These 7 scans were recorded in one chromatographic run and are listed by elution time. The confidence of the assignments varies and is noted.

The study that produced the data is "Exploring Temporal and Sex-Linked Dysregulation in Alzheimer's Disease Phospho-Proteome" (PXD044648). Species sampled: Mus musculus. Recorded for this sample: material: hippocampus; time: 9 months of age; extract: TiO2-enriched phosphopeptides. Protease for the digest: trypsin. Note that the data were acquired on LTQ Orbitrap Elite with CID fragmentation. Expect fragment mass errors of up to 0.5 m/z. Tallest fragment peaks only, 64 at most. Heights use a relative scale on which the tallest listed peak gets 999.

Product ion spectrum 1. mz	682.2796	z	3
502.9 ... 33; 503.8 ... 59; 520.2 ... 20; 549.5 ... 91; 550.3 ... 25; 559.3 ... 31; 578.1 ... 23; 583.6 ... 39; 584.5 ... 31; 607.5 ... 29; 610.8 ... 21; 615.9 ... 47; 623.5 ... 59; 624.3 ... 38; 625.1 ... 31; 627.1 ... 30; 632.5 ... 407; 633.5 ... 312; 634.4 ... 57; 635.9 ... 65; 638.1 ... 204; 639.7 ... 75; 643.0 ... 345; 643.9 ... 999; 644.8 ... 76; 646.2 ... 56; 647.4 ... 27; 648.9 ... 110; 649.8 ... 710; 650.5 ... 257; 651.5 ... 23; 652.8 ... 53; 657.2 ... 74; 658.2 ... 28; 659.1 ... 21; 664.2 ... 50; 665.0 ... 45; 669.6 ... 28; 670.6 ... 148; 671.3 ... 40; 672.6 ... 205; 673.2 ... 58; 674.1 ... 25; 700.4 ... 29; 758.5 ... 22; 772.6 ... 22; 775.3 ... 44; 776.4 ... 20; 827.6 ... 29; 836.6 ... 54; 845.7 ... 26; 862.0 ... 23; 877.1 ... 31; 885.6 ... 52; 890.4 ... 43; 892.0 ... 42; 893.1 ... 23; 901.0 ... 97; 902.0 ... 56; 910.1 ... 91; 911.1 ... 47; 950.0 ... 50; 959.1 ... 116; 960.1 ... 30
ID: unassigned
Measured neutral mass: 2043.817 Da

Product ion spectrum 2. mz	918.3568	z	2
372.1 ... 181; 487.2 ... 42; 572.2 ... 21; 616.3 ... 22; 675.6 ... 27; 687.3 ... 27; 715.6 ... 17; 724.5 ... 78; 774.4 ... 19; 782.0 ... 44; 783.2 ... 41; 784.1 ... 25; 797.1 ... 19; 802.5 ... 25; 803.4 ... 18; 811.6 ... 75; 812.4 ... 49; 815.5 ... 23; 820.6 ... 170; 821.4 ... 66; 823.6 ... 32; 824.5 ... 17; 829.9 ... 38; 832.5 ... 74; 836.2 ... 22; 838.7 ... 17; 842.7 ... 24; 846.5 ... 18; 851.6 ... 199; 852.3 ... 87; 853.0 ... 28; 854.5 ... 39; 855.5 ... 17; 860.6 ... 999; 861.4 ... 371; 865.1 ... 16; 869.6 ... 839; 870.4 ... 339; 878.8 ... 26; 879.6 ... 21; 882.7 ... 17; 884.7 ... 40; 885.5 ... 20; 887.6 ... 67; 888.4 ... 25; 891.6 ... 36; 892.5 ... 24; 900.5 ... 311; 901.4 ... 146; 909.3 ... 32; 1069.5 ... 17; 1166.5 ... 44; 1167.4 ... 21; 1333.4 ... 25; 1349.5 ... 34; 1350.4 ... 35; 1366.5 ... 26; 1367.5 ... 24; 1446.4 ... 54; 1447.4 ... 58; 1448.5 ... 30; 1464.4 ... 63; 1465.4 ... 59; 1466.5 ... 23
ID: ATTDNS[+79.9663]PSS[+79.9663]KAEDGPAK
Probability: 55%
Alternative assignments: ATTDNS[+79.9663]PS[+79.9663]SKAEDGPAK (40%)
The fragments leave the site open.
Measured neutral mass: 1834.699 Da
Labelled peaks (first sequence):
372.1 ... 181 y4; 487.2 ... 42 y5; 572.2 ... 21 b6-H3PO4; 616.3 ... 22 y6; 675.6 ... 27 ?; 687.3 ... 27 y7; 715.6 ... 17 ?; 724.5 ... 78 ?; 774.4 ... 19 ?; 782.0 ... 44 ?; 783.2 ... 41 ?; 784.1 ... 25 ?; 797.1 ... 19 ?; 802.5 ... 25 ?; 803.4 ... 18 ?; 811.6 ... 75 ?; 812.4 ... 49 ?; 815.5 ... 23 y8; 820.6 ... 170 ?; 821.4 ... 66 ?; 823.6 ... 32 ?; 824.5 ... 17 ?; 829.9 ... 38 ?; 832.5 ... 74 y15++; 836.2 ... 22 b8-H2O; 838.7 ... 17 ?; 842.7 ... 24 ?; 846.5 ... 18 ?; 851.6 ... 199 ?; 852.3 ... 87 ?; 853.0 ... 28 ?; 854.5 ... 39 ?; 855.5 ... 17 ?; 860.6 ... 999 ?; 861.4 ... 371 ?; 865.1 ... 16 ?; 869.6 ... 839 prec-H3PO4++; 870.4 ... 339 ?; 878.8 ... 26 ?; 879.6 ... 21 ?; 882.7 ... 17 ?; 884.7 ... 40 ?; 885.5 ... 20 ?; 887.6 ... 67 ?; 888.4 ... 25 ?; 891.6 ... 36 ?; 892.5 ... 24 ?; 900.5 ... 311 ?; 901.4 ... 146 ?; 909.3 ... 32 prec-H2O++; 1069.5 ... 17 ?; 1166.5 ... 44 y11; 1167.4 ... 21 y11 iso1; 1333.4 ... 25 y12; 1349.5 ... 34 ?; 1350.4 ... 35 ?; 1366.5 ... 26 b13-H3PO4; 1367.5 ... 24 b13-H3PO4 iso1; 1446.4 ... 54 b13-H2O; 1447.4 ... 58 b13-NH3; 1448.5 ... 30 b13-NH3 iso1; 1464.4 ... 63 b13; 1465.4 ... 59 b13 iso1; 1466.5 ... 23 ?

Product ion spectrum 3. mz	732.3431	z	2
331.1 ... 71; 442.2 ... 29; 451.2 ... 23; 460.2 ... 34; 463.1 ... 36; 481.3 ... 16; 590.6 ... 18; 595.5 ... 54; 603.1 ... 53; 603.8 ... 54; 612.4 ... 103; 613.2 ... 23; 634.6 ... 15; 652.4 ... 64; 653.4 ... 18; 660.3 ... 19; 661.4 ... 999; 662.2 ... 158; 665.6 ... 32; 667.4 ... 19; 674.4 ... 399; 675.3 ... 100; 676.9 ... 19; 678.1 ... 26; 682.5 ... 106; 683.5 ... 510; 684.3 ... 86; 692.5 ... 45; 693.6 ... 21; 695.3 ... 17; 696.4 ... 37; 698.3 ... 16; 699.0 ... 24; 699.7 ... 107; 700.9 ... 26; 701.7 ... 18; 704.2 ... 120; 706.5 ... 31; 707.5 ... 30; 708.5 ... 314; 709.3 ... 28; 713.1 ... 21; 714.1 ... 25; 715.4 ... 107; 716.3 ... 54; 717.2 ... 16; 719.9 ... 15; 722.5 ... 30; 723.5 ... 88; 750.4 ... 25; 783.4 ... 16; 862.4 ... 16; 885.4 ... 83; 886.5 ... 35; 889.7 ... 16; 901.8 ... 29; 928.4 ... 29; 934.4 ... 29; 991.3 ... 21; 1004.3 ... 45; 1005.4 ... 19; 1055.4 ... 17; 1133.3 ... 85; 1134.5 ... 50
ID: YSLSSYTSDRER
Probability: 35%
Measured neutral mass: 1462.672 Da
Labelled peaks:
331.1 ... 71 ?; 442.2 ... 29 y3-H2O; 451.2 ... 23 b4; 460.2 ... 34 y3; 463.1 ... 36 ?; 481.3 ... 16 ?; 590.6 ... 18 ?; 595.5 ... 54 ?; 603.1 ... 53 ?; 603.8 ... 54 ?; 612.4 ... 103 ?; 613.2 ... 23 ?; 634.6 ... 15 ?; 652.4 ... 64 ?; 653.4 ... 18 ?; 660.3 ... 19 ?; 661.4 ... 999 ?; 662.2 ... 158 ?; 665.6 ... 32 ?; 667.4 ... 19 ?; 674.4 ... 399 ?; 675.3 ... 100 ?; 676.9 ... 19 ?; 678.1 ... 26 ?; 682.5 ... 106 ?; 683.5 ... 510 b6-H2O; 684.3 ... 86 ?; 692.5 ... 45 ?; 693.6 ... 21 ?; 695.3 ... 17 ?; 696.4 ... 37 ?; 698.3 ... 16 ?; 699.0 ... 24 ?; 699.7 ... 107 ?; 700.9 ... 26 ?; 701.7 ... 18 ?; 704.2 ... 120 ?; 706.5 ... 31 ?; 707.5 ... 30 ?; 708.5 ... 314 ?; 709.3 ... 28 ?; 713.1 ... 21 ?; 714.1 ... 25 ?; 715.4 ... 107 ?; 716.3 ... 54 ?; 717.2 ... 16 ?; 719.9 ... 15 ?; 722.5 ... 30 ?; 723.5 ... 88 prec-H2O++; 750.4 ... 25 ?; 783.4 ... 16 ?; 862.4 ... 16 ?; 885.4 ... 83 ?; 886.5 ... 35 ?; 889.7 ... 16 ?; 901.8 ... 29 ?; 928.4 ... 29 ?; 934.4 ... 29 ?; 991.3 ... 21 ?; 1004.3 ... 45 b9; 1005.4 ... 19 b9 iso1; 1055.4 ... 17 ?; 1133.3 ... 85 ?; 1134.5 ... 50 ?

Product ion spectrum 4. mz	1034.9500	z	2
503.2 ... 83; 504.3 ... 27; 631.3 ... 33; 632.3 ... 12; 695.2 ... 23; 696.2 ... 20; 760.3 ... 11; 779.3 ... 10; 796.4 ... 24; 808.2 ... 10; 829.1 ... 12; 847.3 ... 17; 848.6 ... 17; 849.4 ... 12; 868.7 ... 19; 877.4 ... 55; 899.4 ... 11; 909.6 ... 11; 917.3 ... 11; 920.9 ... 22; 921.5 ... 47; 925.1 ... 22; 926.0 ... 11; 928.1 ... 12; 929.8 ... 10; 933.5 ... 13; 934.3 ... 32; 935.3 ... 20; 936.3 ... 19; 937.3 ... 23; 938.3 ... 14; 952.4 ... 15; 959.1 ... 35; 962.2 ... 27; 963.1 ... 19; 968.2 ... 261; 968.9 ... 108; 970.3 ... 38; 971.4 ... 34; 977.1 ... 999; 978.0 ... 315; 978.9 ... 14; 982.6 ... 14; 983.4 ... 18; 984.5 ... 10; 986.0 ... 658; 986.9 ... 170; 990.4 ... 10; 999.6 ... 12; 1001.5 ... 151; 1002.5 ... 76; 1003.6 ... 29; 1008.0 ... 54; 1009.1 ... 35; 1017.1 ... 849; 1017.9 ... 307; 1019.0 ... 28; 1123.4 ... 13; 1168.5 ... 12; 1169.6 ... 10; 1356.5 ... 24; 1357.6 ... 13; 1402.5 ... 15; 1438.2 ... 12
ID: EVSGPNETSS[+79.9663]PGSEKPSGSR
Probability: 90%
Precursor error: +5.2 ppm | Measured neutral mass: 2067.885 Da
Labelled peaks:
503.2 ... 83 y5; 504.3 ... 27 y5 iso1; 631.3 ... 33 y6; 632.3 ... 12 y6 iso1; 695.2 ... 23 b7-H2O; 696.2 ... 20 ?; 760.3 ... 11 ?; 779.3 ... 10 ?; 796.4 ... 24 b8-H2O; 808.2 ... 10 ?; 829.1 ... 12 ?; 847.3 ... 17 ?; 848.6 ... 17 ?; 849.4 ... 12 ?; 868.7 ... 19 ?; 877.4 ... 55 y17++; 899.4 ... 11 ?; 909.6 ... 11 ?; 917.3 ... 11 ?; 920.9 ... 22 y18++; 921.5 ... 47 ?; 925.1 ... 22 ?; 926.0 ... 11 ?; 928.1 ... 12 ?; 929.8 ... 10 ?; 933.5 ... 13 ?; 934.3 ... 32 ?; 935.3 ... 20 ?; 936.3 ... 19 ?; 937.3 ... 23 ?; 938.3 ... 14 ?; 952.4 ... 15 ?; 959.1 ... 35 ?; 962.2 ... 27 ?; 963.1 ... 19 ?; 968.2 ... 261 ?; 968.9 ... 108 ?; 970.3 ... 38 b10-H3PO4; 971.4 ... 34 ?; 977.1 ... 999 ?; 978.0 ... 315 ?; 978.9 ... 14 ?; 982.6 ... 14 ?; 983.4 ... 18 ?; 984.5 ... 10 ?; 986.0 ... 658 prec-H3PO4++; 986.9 ... 170 ?; 990.4 ... 10 ?; 999.6 ... 12 ?; 1001.5 ... 151 y10; 1002.5 ... 76 y10 iso1; 1003.6 ... 29 ?; 1008.0 ... 54 ?; 1009.1 ... 35 ?; 1017.1 ... 849 ?; 1017.9 ... 307 ?; 1019.0 ... 28 ?; 1123.4 ... 13 ?; 1168.5 ... 12 ?; 1169.6 ... 10 ?; 1356.5 ... 24 y13; 1357.6 ... 13 y13 iso1; 1402.5 ... 15 ?; 1438.2 ... 12 ?

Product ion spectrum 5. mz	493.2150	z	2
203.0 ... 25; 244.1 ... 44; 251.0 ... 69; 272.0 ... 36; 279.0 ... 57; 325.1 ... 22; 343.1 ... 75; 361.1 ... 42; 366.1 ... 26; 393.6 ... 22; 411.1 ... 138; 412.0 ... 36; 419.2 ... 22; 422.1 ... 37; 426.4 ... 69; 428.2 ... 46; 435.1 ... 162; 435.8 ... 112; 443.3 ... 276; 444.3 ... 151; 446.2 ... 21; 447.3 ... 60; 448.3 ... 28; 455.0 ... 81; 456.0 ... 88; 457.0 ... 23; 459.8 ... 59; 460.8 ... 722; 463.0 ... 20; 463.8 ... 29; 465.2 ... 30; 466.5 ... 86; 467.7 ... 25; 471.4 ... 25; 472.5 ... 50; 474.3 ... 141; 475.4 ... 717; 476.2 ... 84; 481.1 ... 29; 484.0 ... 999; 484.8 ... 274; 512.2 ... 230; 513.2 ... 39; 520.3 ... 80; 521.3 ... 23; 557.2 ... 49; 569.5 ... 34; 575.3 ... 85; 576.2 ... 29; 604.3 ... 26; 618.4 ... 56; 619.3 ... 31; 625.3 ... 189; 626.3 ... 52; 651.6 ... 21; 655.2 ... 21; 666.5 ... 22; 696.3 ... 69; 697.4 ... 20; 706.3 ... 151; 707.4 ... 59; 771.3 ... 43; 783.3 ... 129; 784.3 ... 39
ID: RSS[+79.9663]ERDR
Probability: 45%
Alternative assignments: RS[+79.9663]SERDR (10%)
The fragments leave the site open.
Measured neutral mass: 984.415 Da
Labelled peaks (first sequence):
203.0 ... 25 ?; 244.1 ... 44 b2; 251.0 ... 69 ?; 272.0 ... 36 ?; 279.0 ... 57 ?; 325.1 ... 22 ?; 343.1 ... 75 ?; 361.1 ... 42 ?; 366.1 ... 26 ?; 393.6 ... 22 ?; 411.1 ... 138 b3; 412.0 ... 36 b3 iso1; 419.2 ... 22 ?; 422.1 ... 37 ?; 426.4 ... 69 ?; 428.2 ... 46 y3-H2O; 435.1 ... 162 ?; 435.8 ... 112 ?; 443.3 ... 276 ?; 444.3 ... 151 ?; 446.2 ... 21 y3; 447.3 ... 60 ?; 448.3 ... 28 ?; 455.0 ... 81 ?; 456.0 ... 88 ?; 457.0 ... 23 ?; 459.8 ... 59 ?; 460.8 ... 722 ?; 463.0 ... 20 ?; 463.8 ... 29 ?; 465.2 ... 30 ?; 466.5 ... 86 ?; 467.7 ... 25 ?; 471.4 ... 25 ?; 472.5 ... 50 ?; 474.3 ... 141 ?; 475.4 ... 717 ?; 476.2 ... 84 ?; 481.1 ... 29 ?; 484.0 ... 999 prec-H2O++; 484.8 ... 274 ?; 512.2 ... 230 a4; 513.2 ... 39 ?; 520.3 ... 80 ?; 521.3 ... 23 ?; 557.2 ... 49 y4-H2O; 569.5 ... 34 ?; 575.3 ... 85 y4; 576.2 ... 29 y4 iso1; 604.3 ... 26 ?; 618.4 ... 56 ?; 619.3 ... 31 ?; 625.3 ... 189 ?; 626.3 ... 52 ?; 651.6 ... 21 ?; 655.2 ... 21 ?; 666.5 ... 22 ?; 696.3 ... 69 b5; 697.4 ... 20 b5 iso1; 706.3 ... 151 ?; 707.4 ... 59 ?; 771.3 ... 43 ?; 783.3 ... 129 a6; 784.3 ... 39 ?

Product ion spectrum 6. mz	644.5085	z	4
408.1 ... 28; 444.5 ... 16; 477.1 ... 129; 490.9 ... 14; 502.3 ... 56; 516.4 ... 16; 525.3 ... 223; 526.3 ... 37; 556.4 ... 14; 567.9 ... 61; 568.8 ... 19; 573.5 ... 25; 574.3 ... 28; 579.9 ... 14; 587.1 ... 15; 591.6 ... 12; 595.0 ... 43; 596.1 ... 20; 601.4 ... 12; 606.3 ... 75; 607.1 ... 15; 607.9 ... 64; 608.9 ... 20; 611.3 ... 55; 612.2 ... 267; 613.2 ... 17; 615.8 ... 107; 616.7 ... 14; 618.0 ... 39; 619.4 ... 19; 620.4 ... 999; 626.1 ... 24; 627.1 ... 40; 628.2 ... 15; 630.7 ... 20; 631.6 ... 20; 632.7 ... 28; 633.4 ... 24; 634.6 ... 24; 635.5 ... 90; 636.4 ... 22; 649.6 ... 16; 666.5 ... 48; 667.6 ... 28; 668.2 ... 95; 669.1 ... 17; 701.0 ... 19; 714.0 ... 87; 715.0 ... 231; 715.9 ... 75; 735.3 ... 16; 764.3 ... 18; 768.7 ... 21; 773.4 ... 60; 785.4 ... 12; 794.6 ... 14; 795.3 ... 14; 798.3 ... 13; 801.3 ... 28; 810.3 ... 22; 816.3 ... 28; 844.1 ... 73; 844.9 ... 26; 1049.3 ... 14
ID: S[+79.9663]EDTVPEAAS[+79.9663]PPPSQGQHYFDR
Probability: 70%
Alternative assignments: SEDT[+79.9663]VPEAAS[+79.9663]PPPSQGQHYFDR (15%)
The fragments leave the site open.
Measured neutral mass: 2574.005 Da
Labelled peaks (first sequence):
408.1 ... 28 ?; 444.5 ... 16 ?; 477.1 ... 129 y12+++; 490.9 ... 14 ?; 502.3 ... 56 ?; 516.4 ... 16 ?; 525.3 ... 223 b10-H3PO4++; 526.3 ... 37 ?; 556.4 ... 14 ?; 567.9 ... 61 ?; 568.8 ... 19 ?; 573.5 ... 25 ?; 574.3 ... 28 ?; 579.9 ... 14 ?; 587.1 ... 15 ?; 591.6 ... 12 ?; 595.0 ... 43 ?; 596.1 ... 20 ?; 601.4 ... 12 ?; 606.3 ... 75 ?; 607.1 ... 15 ?; 607.9 ... 64 ?; 608.9 ... 20 ?; 611.3 ... 55 b6-H3PO4; 612.2 ... 267 b5; 613.2 ... 17 b5 iso1; 615.8 ... 107 ?; 616.7 ... 14 ?; 618.0 ... 39 ?; 619.4 ... 19 ?; 620.4 ... 999 prec-H3PO4++++; 626.1 ... 24 ?; 627.1 ... 40 ?; 628.2 ... 15 ?; 630.7 ... 20 ?; 631.6 ... 20 ?; 632.7 ... 28 ?; 633.4 ... 24 ?; 634.6 ... 24 ?; 635.5 ... 90 ?; 636.4 ... 22 ?; 649.6 ... 16 ?; 666.5 ... 48 y11++; 667.6 ... 28 ?; 668.2 ... 95 ?; 669.1 ... 17 ?; 701.0 ... 19 ?; 714.0 ... 87 ?; 715.0 ... 231 y12++; 715.9 ... 75 ?; 735.3 ... 16 ?; 764.3 ... 18 ?; 768.7 ... 21 ?; 773.4 ... 60 ?; 785.4 ... 12 ?; 794.6 ... 14 ?; 795.3 ... 14 ?; 798.3 ... 13 ?; 801.3 ... 28 ?; 810.3 ... 22 ?; 816.3 ... 28 ?; 844.1 ... 73 ?; 844.9 ... 26 ?; 1049.3 ... 14 ?

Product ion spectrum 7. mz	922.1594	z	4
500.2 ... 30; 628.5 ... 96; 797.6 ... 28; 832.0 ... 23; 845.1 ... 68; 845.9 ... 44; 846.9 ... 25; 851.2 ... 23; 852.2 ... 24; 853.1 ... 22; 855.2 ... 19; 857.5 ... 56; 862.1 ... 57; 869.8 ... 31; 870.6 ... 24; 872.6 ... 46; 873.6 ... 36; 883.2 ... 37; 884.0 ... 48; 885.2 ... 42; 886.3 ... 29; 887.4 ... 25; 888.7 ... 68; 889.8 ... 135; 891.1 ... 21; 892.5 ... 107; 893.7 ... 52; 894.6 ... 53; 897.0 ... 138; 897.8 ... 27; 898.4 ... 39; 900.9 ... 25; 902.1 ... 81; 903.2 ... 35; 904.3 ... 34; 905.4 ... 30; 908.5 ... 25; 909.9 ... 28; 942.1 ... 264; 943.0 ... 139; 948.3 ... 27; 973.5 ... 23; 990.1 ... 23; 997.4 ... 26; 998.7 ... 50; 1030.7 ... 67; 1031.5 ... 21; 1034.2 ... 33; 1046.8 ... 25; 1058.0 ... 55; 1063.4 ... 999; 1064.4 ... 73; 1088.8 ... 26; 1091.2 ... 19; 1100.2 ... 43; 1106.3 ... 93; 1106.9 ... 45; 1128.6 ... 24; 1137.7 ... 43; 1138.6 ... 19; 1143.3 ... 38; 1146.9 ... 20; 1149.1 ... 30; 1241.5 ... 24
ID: unassigned
Measured neutral mass: 3684.608 Da